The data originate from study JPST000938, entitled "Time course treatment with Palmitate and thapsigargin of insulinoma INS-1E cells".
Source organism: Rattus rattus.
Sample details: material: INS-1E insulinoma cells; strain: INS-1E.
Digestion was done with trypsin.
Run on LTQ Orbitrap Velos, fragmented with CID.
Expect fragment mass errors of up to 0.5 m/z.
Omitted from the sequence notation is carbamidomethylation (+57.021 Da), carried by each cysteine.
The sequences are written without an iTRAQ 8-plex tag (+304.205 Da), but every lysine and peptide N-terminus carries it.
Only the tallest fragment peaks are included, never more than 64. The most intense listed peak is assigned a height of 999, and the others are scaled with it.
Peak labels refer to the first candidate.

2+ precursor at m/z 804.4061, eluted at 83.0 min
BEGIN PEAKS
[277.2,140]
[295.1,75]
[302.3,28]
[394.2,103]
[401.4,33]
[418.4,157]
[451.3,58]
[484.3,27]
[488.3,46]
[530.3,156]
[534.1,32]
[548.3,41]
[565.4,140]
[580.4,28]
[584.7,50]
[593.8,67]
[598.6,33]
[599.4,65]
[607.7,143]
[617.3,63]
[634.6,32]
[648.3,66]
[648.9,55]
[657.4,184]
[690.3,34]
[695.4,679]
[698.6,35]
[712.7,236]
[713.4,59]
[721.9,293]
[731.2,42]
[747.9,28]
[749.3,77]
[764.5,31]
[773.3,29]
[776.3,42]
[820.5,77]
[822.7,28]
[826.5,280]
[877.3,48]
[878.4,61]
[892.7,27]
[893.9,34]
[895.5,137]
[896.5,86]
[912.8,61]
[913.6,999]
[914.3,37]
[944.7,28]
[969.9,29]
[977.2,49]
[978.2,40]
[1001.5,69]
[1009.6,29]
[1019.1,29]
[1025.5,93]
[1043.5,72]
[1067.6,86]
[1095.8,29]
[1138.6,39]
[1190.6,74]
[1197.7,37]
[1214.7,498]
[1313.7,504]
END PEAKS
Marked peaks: 295.1: y2 | 394.2: y3 | 695.4: y6 | 1043.5: y9 | 1190.6: y10 | 418.4: b1 | 565.4: b2 | 826.5: b4 | 913.6: b5 | 1067.6: b7 | 1214.7: b8 | 1313.7: b9 | 277.2: y2-H2O | 580.4: y5-H2O | 764.5: y7-H2O | 878.4: y8-H2O | 1025.5: y9-H2O | 895.5: b5-H2O | 1197.7: b8-NH3
Assignment: LM[+15.9949]FNSPGFVEF (confidence 0.99)
PTMs: oxidation on M2
Molecular formula: C69[13C]7H110N15[15N]O20S
Calculated monoisotopic mass: 1606.8008 Da
Error: -2.0 ppm
Intensity explained: 60%
Bond coverage: 7 of 10